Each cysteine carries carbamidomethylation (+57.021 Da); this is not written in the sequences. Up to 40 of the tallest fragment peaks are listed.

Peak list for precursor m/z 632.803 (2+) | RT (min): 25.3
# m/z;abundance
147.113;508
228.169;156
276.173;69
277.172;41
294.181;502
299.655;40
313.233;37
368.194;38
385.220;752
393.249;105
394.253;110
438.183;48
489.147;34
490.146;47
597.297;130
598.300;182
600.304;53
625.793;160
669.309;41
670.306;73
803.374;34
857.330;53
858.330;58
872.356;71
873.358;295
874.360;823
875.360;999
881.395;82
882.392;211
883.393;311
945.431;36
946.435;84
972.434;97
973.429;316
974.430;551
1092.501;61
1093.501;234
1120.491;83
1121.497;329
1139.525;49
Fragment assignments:
* 147.113 = y1
* 276.173 = y2-H2O
* 294.181 = y2
* 368.194 = b3-NH3
* 385.220 = b3
* 393.249 = y3
* 597.297 = b5
* 872.356 = b7
Rank 1: RIDPDCDVFK
Estimated confidence: secure, 99%
Theoretical neutral mass: 1263.5918 Da; Backbone bonds with an ion: 5 of 9; Measured neutral mass: 1263.591 Da

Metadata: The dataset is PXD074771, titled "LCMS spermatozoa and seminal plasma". The sample originates from Equus caballus. Recorded for this sample: material: spermatozoa (semen pellet). The digest was prepared with trypsin. The instrument was Q Exactive HF, and the fragmentation method was HCD.